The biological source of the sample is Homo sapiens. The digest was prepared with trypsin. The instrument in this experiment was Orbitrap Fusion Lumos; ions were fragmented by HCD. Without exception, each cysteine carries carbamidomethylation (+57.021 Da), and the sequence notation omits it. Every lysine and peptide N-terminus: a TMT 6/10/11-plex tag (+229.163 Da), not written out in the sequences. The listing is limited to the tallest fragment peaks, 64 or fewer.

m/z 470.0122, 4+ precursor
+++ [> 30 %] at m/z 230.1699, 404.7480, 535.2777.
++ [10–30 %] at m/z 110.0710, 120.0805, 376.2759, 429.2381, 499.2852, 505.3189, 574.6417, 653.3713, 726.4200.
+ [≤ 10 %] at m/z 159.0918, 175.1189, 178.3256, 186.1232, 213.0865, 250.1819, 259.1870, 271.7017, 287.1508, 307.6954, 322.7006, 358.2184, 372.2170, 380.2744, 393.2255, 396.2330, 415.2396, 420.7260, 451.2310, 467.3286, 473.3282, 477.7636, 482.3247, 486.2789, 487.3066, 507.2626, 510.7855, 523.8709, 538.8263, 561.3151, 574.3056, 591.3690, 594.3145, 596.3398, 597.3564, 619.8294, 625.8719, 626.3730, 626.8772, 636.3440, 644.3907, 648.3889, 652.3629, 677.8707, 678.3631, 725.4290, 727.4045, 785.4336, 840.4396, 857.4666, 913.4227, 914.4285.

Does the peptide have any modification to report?
None.

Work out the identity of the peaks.
376.2759 (y1), 505.3189 (y2), 404.7480 (y4 2+), 510.7855 (y6 2+), 250.1819 (b2 2+), 307.6954 (b3 2+), 372.2170 (b4 2+), 857.4666 (b5), 429.2381 (b5 2+), 477.7636 (b6 2+), 535.2777 (b7 2+), 487.3066 (y2-H2O), 644.3907 (y3-NH3), 322.7006 (y3-NH3 2+), 396.2330 (y4-NH3 2+), 482.3247 (b2-NH3), 597.3564 (b3-NH3), 840.4396 (b5-NH3), 420.7260 (b5-NH3 2+), 213.0865 (int PD), 120.0805 (imm(F)), 230.1699 (tag ion)

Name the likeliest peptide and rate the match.
LRDENPDFREK
Confidence: 99%

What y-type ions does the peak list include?
y1, y2, y4 and y6.

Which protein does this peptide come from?
Fatty acyl-CoA reductase 1 (FAR1, Q8WVX9), residues 68 to 78.

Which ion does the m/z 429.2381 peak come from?
Ion b5 2+ is the peak at m/z 429.2381: the first 5 residues (LRDEN), charge 2+.